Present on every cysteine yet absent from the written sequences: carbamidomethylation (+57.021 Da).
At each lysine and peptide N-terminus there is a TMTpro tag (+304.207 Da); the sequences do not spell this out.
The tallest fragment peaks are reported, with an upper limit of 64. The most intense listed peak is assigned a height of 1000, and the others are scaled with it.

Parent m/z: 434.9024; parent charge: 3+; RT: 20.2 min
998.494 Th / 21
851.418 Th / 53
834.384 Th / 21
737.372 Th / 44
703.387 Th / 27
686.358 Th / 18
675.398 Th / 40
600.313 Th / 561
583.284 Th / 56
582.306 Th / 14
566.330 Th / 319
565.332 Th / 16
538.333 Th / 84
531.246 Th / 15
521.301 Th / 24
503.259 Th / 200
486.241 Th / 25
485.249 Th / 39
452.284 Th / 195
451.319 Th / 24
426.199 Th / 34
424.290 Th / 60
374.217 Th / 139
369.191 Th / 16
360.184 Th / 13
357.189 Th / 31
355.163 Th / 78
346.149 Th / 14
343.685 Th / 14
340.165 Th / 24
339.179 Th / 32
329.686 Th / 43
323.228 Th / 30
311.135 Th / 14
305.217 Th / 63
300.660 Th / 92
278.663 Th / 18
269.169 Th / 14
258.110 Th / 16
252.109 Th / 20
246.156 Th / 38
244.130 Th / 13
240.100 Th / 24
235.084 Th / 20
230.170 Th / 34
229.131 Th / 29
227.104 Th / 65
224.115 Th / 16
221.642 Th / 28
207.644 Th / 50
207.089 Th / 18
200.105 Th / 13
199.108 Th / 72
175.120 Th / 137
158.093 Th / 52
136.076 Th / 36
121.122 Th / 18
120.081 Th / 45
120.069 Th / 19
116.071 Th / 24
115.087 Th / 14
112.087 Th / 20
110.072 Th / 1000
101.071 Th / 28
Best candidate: FNHPEQAR - 0.99
Intensity explained: 87% | Backbone bonds with an ion: 7 of 7 | Precursor neutral mass: 1301.685 Da
Fragment matches: imm H = 110.072, y5 = 600.313, b2 = 566.330, y4 = 503.259, b1 = 452.284, y3 = 374.217, y1 = 175.120, y5^2 = 300.660, a2 = 538.333, internal PEQ = 355.163, internal PE-CO = 199.108, internal PE = 227.104, whole tag = 305.217, a1 = 424.290, y5-NH3 = 583.284, y7 = 851.418, y1-NH3 = 158.093, imm F = 120.081, y6 = 737.372, a3 = 675.398, y4-H2O = 485.249, y2 = 246.156, internal PEQA = 426.199, y3-NH3 = 357.189, y2-NH3 = 229.131, imm Q = 101.071, b3 = 703.387, internal EQ-H2O = 240.100, y7-NH3 = 834.384, imm R-NH3 = 112.087, internal NH = 252.109, b3-NH3 = 686.358, internal NH-CO = 224.115, y6^2 = 369.191, internal EQ = 258.110, y5-H2O = 582.306, b3-NH3^2 = 343.685, internal QA = 200.105, y6-H2O^2 = 360.184

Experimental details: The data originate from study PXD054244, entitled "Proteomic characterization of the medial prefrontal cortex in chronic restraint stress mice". The sample under study is from Mus musculus. Recorded for this sample: material: medial prefrontal cortex. The sample was digested using trypsin. MS used: Orbitrap Fusion Lumos.